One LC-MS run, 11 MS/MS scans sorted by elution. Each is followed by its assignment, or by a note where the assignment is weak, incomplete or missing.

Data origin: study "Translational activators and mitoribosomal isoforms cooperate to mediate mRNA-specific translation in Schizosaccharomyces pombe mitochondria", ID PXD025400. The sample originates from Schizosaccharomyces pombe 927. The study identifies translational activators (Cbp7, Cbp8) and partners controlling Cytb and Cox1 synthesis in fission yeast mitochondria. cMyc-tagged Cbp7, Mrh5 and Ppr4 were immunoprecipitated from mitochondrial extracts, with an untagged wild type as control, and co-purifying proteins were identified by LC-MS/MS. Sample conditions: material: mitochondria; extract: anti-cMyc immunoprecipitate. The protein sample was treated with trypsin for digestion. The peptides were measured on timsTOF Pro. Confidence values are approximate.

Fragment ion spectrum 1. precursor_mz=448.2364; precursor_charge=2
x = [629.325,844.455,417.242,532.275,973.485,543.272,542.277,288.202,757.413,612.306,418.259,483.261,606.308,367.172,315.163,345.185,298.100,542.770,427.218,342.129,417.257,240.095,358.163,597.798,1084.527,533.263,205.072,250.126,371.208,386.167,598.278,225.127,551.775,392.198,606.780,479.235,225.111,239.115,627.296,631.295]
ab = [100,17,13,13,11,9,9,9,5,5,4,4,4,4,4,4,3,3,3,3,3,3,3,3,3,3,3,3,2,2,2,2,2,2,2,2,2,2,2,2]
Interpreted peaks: none
Shortlist: no reliable match

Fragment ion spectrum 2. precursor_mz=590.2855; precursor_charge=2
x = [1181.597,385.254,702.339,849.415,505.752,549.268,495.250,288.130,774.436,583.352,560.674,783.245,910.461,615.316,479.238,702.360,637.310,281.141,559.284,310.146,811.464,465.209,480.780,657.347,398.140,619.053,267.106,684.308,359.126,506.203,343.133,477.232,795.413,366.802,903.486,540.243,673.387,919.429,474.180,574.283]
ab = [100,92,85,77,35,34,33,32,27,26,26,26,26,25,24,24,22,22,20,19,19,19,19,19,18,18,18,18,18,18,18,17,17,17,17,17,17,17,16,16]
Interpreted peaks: 385.254 = y3 +PIR | 615.316 = y5 +DD | 702.339 = y6 +S | 849.415 = y7 +F
Shortlist:
1. SDKFSDDPIR [strong, 85%]
Modifications: none; Mass error: -0.3 ppm; Protein: Dihydroxyacetone kinase 1 (dak1, O13902); Protein positions: 433-442; Stretches of unproven order: S1-K3, P8-R10

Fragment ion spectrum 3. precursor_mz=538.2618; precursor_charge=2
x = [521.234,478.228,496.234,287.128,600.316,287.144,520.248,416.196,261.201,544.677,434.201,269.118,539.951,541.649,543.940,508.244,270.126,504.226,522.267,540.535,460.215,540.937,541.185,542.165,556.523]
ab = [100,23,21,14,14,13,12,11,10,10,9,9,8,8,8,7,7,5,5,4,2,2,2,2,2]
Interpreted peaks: none
Shortlist: unidentified

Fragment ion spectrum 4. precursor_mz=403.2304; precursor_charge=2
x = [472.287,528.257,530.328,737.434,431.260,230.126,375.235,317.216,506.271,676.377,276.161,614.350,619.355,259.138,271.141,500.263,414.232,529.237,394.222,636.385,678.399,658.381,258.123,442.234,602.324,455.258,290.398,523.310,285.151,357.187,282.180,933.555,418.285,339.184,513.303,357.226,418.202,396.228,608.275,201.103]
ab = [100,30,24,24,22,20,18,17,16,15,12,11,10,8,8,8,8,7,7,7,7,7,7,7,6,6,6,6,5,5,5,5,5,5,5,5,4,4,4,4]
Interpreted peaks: 317.216 = y3 +GIK | 431.260 = y4 +N | 530.328 = y5 +V | 414.232 = y4-NH3 | 513.303 = y5-NH3 | 258.123 = b2-H2O | 357.187 = b3-H2O | 528.257 = b5-H2O | 529.237 = b5-NH3 | 394.222 = precursor-H2O²⁺ | 271.141 = int VNG
Shortlist:
1. QFVNGIK [strong, 85%]
Modifications: none; Mass error: -3.9 ppm; Protein: Glutathione S-transferase 3 (gst3, Q9P6M1); Protein positions: 130-136; Stretches of unproven order: Q1-F2, G5-K7

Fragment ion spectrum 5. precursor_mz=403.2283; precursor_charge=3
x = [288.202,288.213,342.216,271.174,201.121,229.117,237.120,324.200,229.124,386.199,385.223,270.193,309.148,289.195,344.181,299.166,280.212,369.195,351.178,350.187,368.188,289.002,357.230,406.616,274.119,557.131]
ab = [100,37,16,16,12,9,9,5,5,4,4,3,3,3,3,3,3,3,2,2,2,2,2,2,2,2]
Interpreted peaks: none
Shortlist: no peptide assigned

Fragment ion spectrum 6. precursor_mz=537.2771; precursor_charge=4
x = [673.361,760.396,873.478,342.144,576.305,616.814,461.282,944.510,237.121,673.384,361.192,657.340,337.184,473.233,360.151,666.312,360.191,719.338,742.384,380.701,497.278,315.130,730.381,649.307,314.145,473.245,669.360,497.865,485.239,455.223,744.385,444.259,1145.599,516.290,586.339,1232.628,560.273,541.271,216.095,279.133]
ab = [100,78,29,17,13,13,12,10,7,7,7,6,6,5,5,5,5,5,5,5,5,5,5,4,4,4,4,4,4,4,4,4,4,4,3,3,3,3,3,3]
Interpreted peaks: none
Shortlist: no reliable match

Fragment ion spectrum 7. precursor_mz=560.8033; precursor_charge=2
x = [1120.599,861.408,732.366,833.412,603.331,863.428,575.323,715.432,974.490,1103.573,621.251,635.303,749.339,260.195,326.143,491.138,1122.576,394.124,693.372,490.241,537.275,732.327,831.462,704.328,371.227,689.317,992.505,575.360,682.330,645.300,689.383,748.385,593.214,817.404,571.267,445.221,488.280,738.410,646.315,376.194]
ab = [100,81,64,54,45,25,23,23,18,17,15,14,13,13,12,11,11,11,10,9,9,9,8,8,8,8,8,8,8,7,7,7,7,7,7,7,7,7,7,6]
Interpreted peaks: 260.195 = y2 +IK | 490.241 = b4 | 603.331 = b5 +I | 732.366 = b6 +E | 861.408 = b7 +E | 974.490 = b8 +I | 371.227 = y3-H2O | 326.143 = b3-NH3 | 833.412 = a7 | 1120.599 = precursor
Shortlist:
1. ARDFIEEIK [strong, 85%]
Modifications: none; Mass error: -0.3 ppm; Protein: Endoplasmic reticulum vesicle protein 25 (erv25, O13946); Protein positions: 151-159; Stretches of unproven order: A1-F4

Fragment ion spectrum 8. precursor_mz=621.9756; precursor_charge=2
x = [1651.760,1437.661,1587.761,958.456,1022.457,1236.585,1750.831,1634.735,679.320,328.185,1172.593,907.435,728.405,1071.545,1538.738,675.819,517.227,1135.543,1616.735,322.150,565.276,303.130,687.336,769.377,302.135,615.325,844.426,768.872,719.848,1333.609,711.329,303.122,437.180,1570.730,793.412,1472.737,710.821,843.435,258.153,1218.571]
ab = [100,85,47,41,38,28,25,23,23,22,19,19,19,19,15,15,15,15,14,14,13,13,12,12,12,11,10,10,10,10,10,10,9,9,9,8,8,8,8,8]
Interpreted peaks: none
Shortlist: none found

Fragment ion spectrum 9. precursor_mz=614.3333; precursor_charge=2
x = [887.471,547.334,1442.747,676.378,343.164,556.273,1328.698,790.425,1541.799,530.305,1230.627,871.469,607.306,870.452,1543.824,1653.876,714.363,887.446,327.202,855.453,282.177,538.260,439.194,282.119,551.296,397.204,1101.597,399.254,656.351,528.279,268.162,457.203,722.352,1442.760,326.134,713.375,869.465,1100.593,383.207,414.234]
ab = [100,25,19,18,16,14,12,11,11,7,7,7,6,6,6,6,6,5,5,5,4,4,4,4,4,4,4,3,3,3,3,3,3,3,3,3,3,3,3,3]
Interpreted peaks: none
Shortlist: none found

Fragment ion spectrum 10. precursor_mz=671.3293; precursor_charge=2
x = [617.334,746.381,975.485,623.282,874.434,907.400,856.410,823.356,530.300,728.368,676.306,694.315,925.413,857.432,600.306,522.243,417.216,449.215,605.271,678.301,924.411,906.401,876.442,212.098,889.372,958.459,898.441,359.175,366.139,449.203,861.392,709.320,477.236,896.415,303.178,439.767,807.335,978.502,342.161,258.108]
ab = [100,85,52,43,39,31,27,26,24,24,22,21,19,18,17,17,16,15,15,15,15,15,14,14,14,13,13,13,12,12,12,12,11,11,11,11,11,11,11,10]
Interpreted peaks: none
Shortlist: none found

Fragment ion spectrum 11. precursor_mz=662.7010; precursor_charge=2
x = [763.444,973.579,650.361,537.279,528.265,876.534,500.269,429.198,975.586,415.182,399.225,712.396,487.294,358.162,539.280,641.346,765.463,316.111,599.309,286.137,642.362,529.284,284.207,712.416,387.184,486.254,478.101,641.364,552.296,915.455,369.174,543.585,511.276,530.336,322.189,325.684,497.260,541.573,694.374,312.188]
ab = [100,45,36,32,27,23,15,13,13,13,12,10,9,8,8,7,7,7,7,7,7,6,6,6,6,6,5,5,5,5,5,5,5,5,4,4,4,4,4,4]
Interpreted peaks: none
Shortlist: no confident match